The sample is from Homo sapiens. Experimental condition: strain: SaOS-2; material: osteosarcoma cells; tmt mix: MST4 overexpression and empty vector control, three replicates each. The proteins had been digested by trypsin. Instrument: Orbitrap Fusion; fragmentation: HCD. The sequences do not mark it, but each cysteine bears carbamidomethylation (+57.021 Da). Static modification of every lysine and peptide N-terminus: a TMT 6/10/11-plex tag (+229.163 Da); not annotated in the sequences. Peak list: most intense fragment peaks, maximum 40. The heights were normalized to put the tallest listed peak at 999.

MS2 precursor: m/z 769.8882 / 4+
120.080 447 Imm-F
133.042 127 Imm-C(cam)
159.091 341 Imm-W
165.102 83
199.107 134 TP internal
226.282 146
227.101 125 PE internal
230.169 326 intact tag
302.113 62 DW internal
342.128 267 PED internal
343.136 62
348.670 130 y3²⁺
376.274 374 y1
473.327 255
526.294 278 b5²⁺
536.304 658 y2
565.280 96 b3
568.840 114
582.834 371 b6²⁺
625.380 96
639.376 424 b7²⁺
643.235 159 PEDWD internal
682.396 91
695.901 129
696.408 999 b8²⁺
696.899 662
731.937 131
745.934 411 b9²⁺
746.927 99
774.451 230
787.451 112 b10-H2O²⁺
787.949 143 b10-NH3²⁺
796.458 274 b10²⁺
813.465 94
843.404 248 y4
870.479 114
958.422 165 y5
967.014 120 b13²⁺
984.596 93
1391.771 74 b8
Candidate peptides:
- GYDKELLNVTPEDWDFCCK, probability 99%
Elemental formula: C129[13C]12H213N28[15N]3O41S2
Explained intensity: 74%
Backbone bonds with an ion: 13 of 18
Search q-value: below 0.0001
From protein: 5'-nucleotidase domain-containing protein 1 (NT5DC1, Q5TFE4)
Residues: 46-64
Protein's organism: Homo sapiens
Observed mass: 3075.524 Da
Order not fixed by the main ion series: G1-D3, K4-E5, P11-D13